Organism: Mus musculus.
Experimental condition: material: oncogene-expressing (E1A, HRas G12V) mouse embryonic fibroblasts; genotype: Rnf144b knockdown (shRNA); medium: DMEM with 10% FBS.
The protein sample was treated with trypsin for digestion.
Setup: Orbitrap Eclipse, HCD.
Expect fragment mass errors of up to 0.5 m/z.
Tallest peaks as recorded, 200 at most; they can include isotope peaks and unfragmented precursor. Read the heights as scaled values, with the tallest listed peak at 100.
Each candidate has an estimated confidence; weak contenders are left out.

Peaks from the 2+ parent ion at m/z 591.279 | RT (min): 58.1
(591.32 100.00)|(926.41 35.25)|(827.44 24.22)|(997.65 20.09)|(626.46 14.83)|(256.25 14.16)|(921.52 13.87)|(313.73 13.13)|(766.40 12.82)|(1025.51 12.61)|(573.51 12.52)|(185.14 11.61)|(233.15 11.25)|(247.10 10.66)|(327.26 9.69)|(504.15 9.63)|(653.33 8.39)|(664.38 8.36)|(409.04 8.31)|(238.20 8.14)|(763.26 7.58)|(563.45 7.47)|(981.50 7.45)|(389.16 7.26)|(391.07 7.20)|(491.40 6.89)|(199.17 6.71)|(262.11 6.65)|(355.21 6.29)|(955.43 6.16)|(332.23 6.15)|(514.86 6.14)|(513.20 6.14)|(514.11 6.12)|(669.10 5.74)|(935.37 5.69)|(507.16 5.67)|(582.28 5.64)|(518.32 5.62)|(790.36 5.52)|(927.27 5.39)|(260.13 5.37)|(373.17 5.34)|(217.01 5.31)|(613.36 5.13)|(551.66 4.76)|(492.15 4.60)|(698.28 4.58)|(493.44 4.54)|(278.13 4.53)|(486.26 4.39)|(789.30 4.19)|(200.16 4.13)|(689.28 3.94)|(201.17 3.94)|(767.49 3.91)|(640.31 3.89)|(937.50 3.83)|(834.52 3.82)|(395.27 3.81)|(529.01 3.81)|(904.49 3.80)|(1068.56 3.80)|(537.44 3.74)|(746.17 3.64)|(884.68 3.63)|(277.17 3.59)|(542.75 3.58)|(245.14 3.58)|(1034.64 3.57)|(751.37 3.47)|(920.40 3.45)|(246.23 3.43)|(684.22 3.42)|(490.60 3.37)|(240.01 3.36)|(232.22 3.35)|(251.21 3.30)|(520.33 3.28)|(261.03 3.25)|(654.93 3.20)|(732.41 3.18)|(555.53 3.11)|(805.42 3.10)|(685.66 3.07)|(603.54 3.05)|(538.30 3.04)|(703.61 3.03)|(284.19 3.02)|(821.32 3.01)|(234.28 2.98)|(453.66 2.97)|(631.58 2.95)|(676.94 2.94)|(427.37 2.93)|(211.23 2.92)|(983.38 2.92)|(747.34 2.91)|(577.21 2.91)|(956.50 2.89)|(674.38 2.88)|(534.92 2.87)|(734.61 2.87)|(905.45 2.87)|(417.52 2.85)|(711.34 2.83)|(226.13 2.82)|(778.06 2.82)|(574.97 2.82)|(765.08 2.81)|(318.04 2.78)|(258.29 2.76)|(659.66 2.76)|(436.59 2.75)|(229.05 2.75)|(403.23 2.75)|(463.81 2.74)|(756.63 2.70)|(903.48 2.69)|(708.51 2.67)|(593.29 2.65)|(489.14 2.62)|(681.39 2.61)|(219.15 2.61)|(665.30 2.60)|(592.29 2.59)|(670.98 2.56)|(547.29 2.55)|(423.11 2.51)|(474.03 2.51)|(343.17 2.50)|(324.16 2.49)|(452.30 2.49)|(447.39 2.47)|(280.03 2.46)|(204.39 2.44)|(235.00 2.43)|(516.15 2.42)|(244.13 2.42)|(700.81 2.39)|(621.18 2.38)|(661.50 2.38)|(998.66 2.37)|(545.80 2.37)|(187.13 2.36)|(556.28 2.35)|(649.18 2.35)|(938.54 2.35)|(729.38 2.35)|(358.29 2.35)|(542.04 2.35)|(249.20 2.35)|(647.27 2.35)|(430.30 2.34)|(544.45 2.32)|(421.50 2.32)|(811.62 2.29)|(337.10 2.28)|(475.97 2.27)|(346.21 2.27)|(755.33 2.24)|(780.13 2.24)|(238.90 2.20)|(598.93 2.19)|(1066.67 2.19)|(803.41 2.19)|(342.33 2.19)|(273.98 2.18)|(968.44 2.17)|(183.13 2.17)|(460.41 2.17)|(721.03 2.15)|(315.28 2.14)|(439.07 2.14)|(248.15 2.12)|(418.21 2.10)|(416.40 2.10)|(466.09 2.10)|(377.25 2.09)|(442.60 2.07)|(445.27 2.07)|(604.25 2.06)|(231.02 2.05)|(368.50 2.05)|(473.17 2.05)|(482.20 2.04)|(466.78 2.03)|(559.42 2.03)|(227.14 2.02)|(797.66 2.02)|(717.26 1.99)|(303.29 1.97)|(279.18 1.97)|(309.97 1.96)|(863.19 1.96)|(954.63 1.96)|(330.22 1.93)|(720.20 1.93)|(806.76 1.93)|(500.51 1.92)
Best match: PSAVYC(+57.02)IEDK (prob. 99%)
Elemental formula: C51H80N12O18S
Calculated monoisotopic mass: 1180.5434 Da
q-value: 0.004
Termini: one end was not made by the enzyme
Explained peaks: 185.14 b2, 238.20 b3-H2O, 256.25 b3, 262.11 y2, 327.26 a4, 355.21 b4, 391.07 y3, 504.15 y4, 518.32 b5, 582.28 precursor-H2O²⁺, 664.38 y5, 665.30 y5 isotope, 827.44 y6, 920.40 b8, 926.41 y7, 927.27 y7 isotope, 997.65 y8, 998.66 y8 isotope